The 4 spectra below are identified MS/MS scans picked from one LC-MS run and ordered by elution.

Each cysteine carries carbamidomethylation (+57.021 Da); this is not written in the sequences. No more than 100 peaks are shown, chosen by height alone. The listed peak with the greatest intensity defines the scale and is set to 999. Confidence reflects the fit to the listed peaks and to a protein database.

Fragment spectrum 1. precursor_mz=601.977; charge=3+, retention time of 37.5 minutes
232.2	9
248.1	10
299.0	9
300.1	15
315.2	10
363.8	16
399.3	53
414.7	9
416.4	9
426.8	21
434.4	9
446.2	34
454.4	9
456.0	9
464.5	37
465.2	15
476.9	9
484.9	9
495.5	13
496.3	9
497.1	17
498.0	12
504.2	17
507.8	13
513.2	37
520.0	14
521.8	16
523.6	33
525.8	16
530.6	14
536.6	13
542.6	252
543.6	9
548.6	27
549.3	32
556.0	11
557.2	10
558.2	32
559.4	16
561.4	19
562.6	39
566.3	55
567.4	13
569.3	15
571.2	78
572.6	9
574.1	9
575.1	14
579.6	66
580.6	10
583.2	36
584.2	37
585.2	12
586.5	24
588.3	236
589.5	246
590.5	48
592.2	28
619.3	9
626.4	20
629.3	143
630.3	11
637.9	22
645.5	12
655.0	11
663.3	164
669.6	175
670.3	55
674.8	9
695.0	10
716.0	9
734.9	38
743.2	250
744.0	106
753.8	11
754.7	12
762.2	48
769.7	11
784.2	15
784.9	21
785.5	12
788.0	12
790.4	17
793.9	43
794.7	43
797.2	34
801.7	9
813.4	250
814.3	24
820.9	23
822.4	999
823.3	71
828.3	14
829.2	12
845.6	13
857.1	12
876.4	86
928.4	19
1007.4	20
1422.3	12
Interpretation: AGKLCVPAMNVNDSVTK
Match confidence: secure, 99%
Molecular formula: C75H130N22O25S2
Precursor neutral mass: 1802.909 Da
Fragment matches: 549.3 y5, 663.3 y6 +N, 762.2 y7 +V, 876.4 y8 +N, 1007.4 y9 +M, 588.3 y11^2+ +PA, 637.9 y12^2+ +V, 629.3 b6, 399.3 b8^2+ +PA, 571.2 b11^2+ +MNV, 630.3 b6 iso1

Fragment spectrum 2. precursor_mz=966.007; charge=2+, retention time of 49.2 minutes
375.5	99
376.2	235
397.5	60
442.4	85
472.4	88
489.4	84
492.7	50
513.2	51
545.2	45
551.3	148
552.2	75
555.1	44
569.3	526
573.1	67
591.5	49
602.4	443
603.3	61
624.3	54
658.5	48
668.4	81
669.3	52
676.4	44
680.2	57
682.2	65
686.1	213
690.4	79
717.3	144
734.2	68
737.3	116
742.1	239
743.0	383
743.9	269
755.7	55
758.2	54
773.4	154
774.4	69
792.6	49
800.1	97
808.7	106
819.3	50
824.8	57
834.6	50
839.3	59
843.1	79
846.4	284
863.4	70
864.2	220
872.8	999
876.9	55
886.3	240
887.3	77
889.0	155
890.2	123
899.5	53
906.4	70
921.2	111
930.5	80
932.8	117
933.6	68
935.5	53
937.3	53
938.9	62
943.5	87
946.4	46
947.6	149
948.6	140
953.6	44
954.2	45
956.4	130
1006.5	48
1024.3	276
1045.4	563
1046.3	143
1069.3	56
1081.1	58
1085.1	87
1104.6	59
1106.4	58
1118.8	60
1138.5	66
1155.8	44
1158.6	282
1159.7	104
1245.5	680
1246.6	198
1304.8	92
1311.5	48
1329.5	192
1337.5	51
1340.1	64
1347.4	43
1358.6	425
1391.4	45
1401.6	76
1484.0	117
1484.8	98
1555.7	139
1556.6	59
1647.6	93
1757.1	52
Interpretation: SVEEKLSLAQEDLISNR
Match confidence: probable, 90%
Molecular formula: C81H139N23O31
Precursor neutral mass: 1929.999 Da
Fragment matches: 376.2 y3 +SNR, 489.4 y4 +I, 602.4 y5 +L, 717.3 y6 +D, 846.4 y7 +E, 1045.4 y9 +AQ, 1158.6 y10 +L, 1245.5 y11 +S, 1358.6 y12 +L, 808.7 y14^2+ +EK, 872.8 y15^2+ +E, 573.1 b5, 686.1 b6 +L, 773.4 b7 +S, 886.3 b8 +L, 1329.5 b12, 1555.7 b14 +LI, 956.4 y8-H2O, 555.1 b5-H2O, 668.4 b6-H2O, 1311.5 b12-H2O, 545.2 a5, 603.3 y5 iso1, 774.4 b7 iso1, 887.3 b8 iso1, 1046.3 y9 iso1, 1159.7 y10 iso1, 1246.6 y11 iso1, 1556.6 b14 iso1

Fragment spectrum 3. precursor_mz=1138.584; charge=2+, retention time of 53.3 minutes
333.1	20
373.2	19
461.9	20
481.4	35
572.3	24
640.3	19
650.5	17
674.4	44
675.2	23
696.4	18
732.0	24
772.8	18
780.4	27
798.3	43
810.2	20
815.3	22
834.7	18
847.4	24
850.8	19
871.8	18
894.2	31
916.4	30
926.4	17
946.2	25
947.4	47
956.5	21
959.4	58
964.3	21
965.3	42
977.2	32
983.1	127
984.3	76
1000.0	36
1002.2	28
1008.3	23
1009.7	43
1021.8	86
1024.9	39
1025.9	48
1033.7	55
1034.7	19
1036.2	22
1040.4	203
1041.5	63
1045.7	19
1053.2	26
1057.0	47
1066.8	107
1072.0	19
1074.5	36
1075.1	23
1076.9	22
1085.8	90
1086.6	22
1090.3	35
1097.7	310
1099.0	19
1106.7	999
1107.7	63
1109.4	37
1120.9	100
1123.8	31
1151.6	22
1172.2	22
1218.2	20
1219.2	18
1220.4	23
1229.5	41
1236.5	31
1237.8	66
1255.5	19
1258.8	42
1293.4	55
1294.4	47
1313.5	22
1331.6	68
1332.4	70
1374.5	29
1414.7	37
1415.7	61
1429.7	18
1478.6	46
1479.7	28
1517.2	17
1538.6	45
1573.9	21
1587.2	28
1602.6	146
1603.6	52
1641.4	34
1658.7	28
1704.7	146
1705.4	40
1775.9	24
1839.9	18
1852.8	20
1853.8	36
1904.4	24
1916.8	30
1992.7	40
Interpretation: GSKSPDLLM[Oxidation]YQGPPDTAEIIK
Match confidence: secure, 99%
Molecular formula: C100H162N24O34S
Precursor neutral mass: 2275.153 Da
Fragment matches: 373.2 y3 +IIK, 674.4 y6 +TAE, 1040.4 y10, 1331.6 y12 +YQ, 1478.6 y13 +M[Oxidation], 1704.7 y15 +LL, 1916.8 y17 +PD, 1066.8 y19^2+ +KS, 798.3 b8, 1236.5 b11 +M[Oxidation]YQ, 1293.4 b12 +G, 1602.6 b15 +PPD, 1313.5 y12-H2O, 1090.3 b10-H2O, 675.2 y6 iso1, 1041.5 y10 iso1, 1294.4 b12 iso1, 1332.4 y12 iso1, 1479.7 y13 iso1, 1603.6 b15 iso1

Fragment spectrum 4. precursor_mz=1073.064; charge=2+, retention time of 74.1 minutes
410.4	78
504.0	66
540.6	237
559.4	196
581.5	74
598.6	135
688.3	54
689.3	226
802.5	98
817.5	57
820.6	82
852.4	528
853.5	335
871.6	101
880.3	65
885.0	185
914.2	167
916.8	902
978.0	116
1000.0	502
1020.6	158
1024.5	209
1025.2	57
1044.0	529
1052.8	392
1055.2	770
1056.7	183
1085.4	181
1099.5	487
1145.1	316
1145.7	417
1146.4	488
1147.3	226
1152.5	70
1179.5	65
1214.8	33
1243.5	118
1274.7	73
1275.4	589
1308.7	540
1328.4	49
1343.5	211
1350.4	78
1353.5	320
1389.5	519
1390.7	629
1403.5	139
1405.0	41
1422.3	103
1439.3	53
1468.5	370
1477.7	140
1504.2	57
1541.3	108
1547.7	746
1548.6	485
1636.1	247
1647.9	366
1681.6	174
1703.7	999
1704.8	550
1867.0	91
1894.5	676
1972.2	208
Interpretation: EAIKGVGTDEACLIEILASR
Match confidence: probable, 90%
Molecular formula: C91H157N25O32S
Precursor neutral mass: 2144.113 Da
Fragment matches: 559.4 y5, 688.3 y6 +E, 914.2 y8 +LI, 1145.7 y10 +AC, 1274.7 y11 +E, 1389.5 y12 +D, 1547.7 y14 +GT, 1703.7 y16 +GV, 852.4 y16^2+, 916.8 y17^2+ +K, 598.6 b6, 871.6 b9 +GTD, 581.5 b6-NH3, 1867.0 b18-NH3, 1548.6 y14 iso1, 1704.8 y16 iso1

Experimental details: The sample derives from Homo sapiens. Sample conditions: material: cultured cells; health: colorectal cancer; mixed cell lines: SW480 (non-metastatic) and SW620 (metastatic). For digestion, trypsin was used. The mass spectrometer used for acquisition was LTQ Orbitrap Velos. Fragment m/z values are accurate only to about 0.5.